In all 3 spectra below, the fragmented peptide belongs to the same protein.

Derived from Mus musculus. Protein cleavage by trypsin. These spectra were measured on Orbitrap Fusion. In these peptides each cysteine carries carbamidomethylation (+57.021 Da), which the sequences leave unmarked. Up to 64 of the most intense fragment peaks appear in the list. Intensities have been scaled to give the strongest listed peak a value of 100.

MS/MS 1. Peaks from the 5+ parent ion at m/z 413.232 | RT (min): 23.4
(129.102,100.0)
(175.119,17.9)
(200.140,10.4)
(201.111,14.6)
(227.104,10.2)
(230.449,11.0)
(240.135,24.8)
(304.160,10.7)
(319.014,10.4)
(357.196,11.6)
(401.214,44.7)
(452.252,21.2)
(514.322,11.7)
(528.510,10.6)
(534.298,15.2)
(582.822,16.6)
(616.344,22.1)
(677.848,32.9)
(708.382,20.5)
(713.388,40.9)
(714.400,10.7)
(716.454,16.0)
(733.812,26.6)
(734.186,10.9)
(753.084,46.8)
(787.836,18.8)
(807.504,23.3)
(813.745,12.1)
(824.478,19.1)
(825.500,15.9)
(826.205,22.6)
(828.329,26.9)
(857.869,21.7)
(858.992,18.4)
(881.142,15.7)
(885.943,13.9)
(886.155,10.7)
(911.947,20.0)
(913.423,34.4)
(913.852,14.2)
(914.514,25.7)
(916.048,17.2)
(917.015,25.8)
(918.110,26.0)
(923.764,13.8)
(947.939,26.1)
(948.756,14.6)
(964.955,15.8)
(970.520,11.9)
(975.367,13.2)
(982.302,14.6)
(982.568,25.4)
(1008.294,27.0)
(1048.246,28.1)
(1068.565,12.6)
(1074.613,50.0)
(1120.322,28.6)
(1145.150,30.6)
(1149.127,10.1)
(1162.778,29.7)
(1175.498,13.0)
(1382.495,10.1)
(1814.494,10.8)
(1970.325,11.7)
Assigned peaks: 175.119 is y(1), 200.140 is b(2), 201.111 is y(3)^2, 304.160 is y(2), 357.196 is y(6)^2, 401.214 is y(3), 452.252 is int. EKPP, 534.298 is y(9)^2, 582.822 is y(10)^2, 616.344 is y(5), 713.388 is y(6), 824.478 is y(7)-NH3, 970.520 is y(8), 1074.613 is b(10)-H2O
Peptide call: KAKEPSEKPPEKPSKPER - very strong

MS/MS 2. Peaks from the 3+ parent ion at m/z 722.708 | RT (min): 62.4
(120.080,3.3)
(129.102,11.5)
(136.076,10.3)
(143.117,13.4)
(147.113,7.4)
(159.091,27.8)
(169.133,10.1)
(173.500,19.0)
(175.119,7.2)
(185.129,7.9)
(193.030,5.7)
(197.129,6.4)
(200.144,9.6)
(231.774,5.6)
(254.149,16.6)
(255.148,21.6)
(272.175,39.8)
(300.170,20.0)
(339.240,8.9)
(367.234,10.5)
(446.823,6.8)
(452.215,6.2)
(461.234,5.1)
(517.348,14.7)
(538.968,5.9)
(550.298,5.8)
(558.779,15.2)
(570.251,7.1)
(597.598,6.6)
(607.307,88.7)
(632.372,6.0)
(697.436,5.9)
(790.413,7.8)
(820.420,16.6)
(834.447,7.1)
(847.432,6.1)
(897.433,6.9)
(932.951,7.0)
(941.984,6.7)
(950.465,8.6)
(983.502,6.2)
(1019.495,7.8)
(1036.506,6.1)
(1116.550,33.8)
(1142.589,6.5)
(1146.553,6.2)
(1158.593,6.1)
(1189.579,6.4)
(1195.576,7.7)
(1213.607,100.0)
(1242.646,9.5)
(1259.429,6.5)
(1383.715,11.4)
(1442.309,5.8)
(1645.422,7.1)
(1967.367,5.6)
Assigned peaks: 159.091 is W immonium, 169.133 is int. PV-CO, 175.119 is y(1), 185.129 is int. LA, 197.129 is int. PV, 254.149 is int. PVG, 272.175 is a(2), 300.170 is b(2), 367.234 is int. PVGL, 517.348 is y(4), 558.779 is y(9)^2, 607.307 is y(10)^2, 632.372 is y(5), 790.413 is y(14)^2, 1019.495 is y(8), 1116.550 is y(9), 1213.607 is y(10), 1383.715 is y(12)
Peptide call: WLAESPVGLPPEEEDKLTR - very strong

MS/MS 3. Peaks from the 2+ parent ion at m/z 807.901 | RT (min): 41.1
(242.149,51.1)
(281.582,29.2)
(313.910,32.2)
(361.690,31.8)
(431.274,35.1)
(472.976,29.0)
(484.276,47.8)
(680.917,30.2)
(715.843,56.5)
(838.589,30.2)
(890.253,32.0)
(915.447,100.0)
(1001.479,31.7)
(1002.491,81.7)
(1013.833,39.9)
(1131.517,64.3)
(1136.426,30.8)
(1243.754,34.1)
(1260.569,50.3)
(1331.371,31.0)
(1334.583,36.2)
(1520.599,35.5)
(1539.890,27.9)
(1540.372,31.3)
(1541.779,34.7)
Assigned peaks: 242.149 is b(3), 431.274 is y(4), 484.276 is b(5), 715.843 is y(13)^2, 915.447 is y(8), 1002.491 is y(9), 1131.517 is y(10), 1260.569 is y(11)
Peptide call: ALGLEESPEEEGKAR - very strong

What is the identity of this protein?
Microtubule-associated protein 1A (Map1a, Q9QYR6).